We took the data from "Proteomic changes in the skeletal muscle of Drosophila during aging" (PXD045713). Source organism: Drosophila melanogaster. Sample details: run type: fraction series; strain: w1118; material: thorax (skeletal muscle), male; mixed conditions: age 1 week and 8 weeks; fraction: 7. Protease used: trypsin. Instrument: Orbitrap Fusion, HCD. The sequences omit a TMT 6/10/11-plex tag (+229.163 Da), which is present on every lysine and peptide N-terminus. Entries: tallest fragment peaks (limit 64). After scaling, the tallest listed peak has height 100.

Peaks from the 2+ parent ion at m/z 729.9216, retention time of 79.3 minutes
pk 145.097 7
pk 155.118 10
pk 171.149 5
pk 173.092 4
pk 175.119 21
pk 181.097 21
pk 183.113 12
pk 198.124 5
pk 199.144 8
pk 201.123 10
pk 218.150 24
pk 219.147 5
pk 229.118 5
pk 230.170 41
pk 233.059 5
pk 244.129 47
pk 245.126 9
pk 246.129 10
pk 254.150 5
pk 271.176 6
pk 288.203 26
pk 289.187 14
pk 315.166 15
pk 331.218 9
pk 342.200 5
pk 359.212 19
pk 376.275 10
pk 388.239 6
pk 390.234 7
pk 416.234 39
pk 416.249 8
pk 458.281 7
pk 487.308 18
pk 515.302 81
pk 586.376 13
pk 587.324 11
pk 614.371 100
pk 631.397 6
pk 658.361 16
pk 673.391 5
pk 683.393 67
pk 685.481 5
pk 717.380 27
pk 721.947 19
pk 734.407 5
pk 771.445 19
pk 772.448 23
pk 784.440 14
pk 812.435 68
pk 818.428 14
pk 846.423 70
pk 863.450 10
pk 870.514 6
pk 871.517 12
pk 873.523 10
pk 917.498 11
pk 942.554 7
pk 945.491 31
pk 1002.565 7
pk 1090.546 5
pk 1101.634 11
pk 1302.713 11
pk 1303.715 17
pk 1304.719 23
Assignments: 175.12 [y1], 230.17 [whole tag], 271.18 [y2-17], 288.20 [y2], 331.22 [a1], 359.21 [b1], 458.28 [b2], 587.32 [b3], 658.36 [b4], 771.45 [b5], 870.51 [b6]
Candidate: EVEALVATEIR
Assignment confidence: 90%
PTMs: only the fixed ones | Theoretical neutral mass: 1457.8292 Da | Cleavages seen: 8 of 10 | Protein match: Protein Obscurin (Obsc, A8DYP0) | Species: Drosophila melanogaster | Observed mass: 1457.829 Da | Residues the ladder does not order: A7-E9